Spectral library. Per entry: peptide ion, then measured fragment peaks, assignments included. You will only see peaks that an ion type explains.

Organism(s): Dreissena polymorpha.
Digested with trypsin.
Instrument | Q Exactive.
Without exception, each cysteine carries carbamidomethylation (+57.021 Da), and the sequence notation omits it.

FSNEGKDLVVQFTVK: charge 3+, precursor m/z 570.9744
120.081[1000] (F immonium)
129.102[246] (y1-H2O)
130.087[83] (y1-NH3)
147.113[148] (y1)
173.128[22] (int TV-CO)
183.113[23] (int TV-H2O)
186.124[56] (int GK)
200.140[61] (int VQ-CO)
201.123[55] (int TV)
207.113[178] (a2)
216.098[58] (int NE-CO)
228.135[125] (int VQ)
235.108[54] (b2)
244.092[25] (int NE)
246.180[76] (y2)
276.135[26] (int QF)
347.229[99] (y3)
375.201[22] (int VQF)
494.298[124] (y4)
604.346[53] (y5-H2O)
605.333[112] (y5-NH3)
622.356[150] (y5)
721.424[276] (y6)
778.340[59] (b7)
782.425[22] (y14 2+)
820.486[74] (y7)
891.420[95] (b8)
933.575[57] (y8)
990.482[25] (b9)
1048.602[83] (y9)
Certainty: secure

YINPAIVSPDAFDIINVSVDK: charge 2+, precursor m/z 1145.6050
169.097[517] (int PA)
212.103[482] (int NP)
228.134[108] (int IN)
249.160[507] (a2)
262.139[152] (y2)
277.155[333] (b2)
282.181[649] (int PAI)
283.140[582] (int NPA)
381.249[203] (int PAIV)
391.198[398] (b3)
396.224[413] (int INPA)
448.240[376] (y4)
468.278[119] (int PAIVS)
488.250[89] (b4)
531.288[104] (a5)
542.261[235] (b5-NH3)
546.219[185] (int PDAFD)
547.306[107] (y5)
559.286[439] (b5)
655.348[139] (b6-NH3)
661.353[450] (y6)
672.374[182] (b6)
771.432[84] (b7)
774.437[324] (y7)
887.525[197] (y8)
1002.544[126] (y9)
1149.611[119] (y10)
1220.657[239] (y11)
1335.675[111] (y12)
1432.730[893] (y13)
1502.742[76] (y14-NH3)
1519.766[1000] (y14)
1618.832[631] (y15)
1731.929[149] (y16)
1900.007[131] (y18)
Certainty: secure

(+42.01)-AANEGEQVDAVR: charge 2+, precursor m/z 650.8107
101.071[260] (Q immonium)
102.055[108] (E immonium)
114.055[103] (b1)
158.092[81] (y1-NH3)
175.119[733] (y1)
185.092[316] (b2)
274.186[112] (y2)
299.136[158] (b3)
315.129[125] (int ANE)
343.162[43] (int QVD)
345.224[430] (y3)
428.176[125] (b4)
460.248[448] (y4)
559.321[292] (y5)
670.351[89] (y6-NH3)
687.377[478] (y6)
816.422[181] (y7)
873.441[1000] (y8)
984.472[117] (y9-H2O)
1002.482[232] (y9)
1116.528[83] (y10)
Certainty: secure

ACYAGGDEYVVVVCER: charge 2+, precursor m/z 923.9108
133.043[69] (C(cam) immonium)
136.076[686] (Y immonium)
175.118[265] (y1)
207.112[69] (int YA-CO)
232.075[837] (b2)
235.107[58] (int YA)
395.139[320] (b3)
447.167[75] (y3-NH3)
464.192[309] (y3)
563.260[388] (y4)
662.329[479] (y5)
761.400[584] (y6)
860.470[314] (y7)
1023.521[468] (y8)
1152.565[357] (y9)
1267.589[176] (y10)
1324.626[286] (y11)
1381.646[1000] (y12)
1452.675[608] (y13)
1615.743[352] (y14)
Certainty: secure